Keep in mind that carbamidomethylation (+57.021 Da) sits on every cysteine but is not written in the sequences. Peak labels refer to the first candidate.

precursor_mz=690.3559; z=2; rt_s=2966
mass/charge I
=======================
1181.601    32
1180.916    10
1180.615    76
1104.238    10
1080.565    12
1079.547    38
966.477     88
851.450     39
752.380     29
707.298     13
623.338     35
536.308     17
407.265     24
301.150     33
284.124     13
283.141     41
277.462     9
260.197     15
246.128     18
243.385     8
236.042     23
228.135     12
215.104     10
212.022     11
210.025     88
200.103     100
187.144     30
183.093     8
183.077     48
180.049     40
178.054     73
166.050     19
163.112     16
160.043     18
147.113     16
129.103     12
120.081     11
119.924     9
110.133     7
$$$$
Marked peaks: Imm-F 120.081, y1-18 129.103, y1 147.113, b2-17 183.077, b2 200.103, int(DV) 215.104, y2 260.197, b3-18 283.141, b3-17 284.124, b3 301.150, y3 407.265, y4 536.308, y5 623.338, y6 752.380, y7 851.450, y8 966.477, y10 1180.615
Sequences that fit:
#1 AQTIDVESEFLK	confident
Modifications: none
Molecular formula: C61H98N14O22
Calculated monoisotopic mass: 1378.6980 Da
Precursor mass error: -0.6 ppm
Bonds covered: 10 of 11
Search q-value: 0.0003
Order taken from the database: A1-Q2

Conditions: Cleaved with trypsin. Measured on Q Exactive (HCD).